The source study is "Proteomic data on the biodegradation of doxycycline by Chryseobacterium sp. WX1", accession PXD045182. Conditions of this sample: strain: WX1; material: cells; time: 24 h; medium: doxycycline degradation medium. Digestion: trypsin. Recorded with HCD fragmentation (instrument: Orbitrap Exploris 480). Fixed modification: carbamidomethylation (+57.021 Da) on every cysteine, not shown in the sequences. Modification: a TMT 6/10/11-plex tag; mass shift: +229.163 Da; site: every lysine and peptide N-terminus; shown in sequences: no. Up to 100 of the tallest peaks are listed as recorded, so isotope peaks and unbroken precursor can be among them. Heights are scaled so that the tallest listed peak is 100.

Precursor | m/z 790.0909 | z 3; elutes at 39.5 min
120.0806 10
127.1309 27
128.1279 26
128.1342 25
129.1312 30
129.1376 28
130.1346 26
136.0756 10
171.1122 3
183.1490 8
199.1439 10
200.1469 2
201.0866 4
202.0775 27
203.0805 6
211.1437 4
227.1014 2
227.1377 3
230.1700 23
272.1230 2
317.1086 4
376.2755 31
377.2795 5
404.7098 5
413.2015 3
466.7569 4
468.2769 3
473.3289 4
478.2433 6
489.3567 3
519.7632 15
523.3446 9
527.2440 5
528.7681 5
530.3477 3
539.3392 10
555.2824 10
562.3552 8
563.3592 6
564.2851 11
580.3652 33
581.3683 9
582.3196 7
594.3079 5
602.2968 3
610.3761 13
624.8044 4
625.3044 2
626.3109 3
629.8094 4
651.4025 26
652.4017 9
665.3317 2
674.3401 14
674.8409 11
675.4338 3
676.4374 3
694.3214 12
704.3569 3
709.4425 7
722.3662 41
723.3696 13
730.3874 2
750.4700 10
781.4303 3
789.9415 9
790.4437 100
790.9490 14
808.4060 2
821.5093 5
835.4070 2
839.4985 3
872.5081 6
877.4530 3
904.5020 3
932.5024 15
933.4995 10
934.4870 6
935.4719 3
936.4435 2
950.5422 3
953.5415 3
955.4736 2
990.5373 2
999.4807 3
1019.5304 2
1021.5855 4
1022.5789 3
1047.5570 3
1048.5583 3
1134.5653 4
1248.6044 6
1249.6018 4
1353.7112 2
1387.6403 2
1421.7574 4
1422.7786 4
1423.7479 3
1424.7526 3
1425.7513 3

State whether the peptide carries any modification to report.
None.

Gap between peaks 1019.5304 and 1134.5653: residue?
Gap 115.0349: aspartate (D), residue mass 115.0269.

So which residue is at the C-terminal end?
The residue is lysine (K).

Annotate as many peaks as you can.
- 376.2755: y1 +K
- 523.3446: y2 +F
- 580.3652: y3 +G
- 651.4025: y4 +A
- 750.4700: y5 +V
- 821.5093: y6 +A
- 950.5422: y7 +E
- 1021.5855: y8 +A
- 594.3079: b3 +NYS
- 722.3662: b4 +Q
- 932.5024: b6 +PI
- 1019.5304: b7 +S
- 1134.5653: b8 +D
- 1248.6044: b9 +N
- 562.3552: y3-H2O
- 704.3569: b4-H2O
- 904.5020: a6
- 272.1230: internal-AEA
- 317.1086: internal-SDN
- 413.2015: internal-PISD
- 527.2440: internal-PISDN
- 626.3109: internal-PISDNV
- 120.0806: immonium F
- 136.0756: immonium Y
- 230.1700: tag ion
- 127.1309: reporter
- 128.1279: reporter
- 128.1342: reporter
- 129.1312: reporter
- 129.1376: reporter
- 130.1346: reporter
- 377.2795: y1 M+1
- 563.3592: y3-H2O M+1
- 581.3683: y3 M+1
- 652.4017: y4 M+1
- 723.3696: b4 M+1
- 933.4995: b6 M+1
- 1249.6018: b9 M+1

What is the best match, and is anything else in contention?
- NYSQPISDNVAEAVAGFK (prob. 99%)

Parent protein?
Efflux RND transporter permease subunit (EG352_12335, A0A4U8VQW7, Chryseobacterium indologenes), residues 658 to 675; the same sequence is also encoded elsewhere (other genes: 5).

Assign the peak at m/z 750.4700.
mz=750.4700; ion=y5; description=the last 5 residues (VAGFK), charge 1+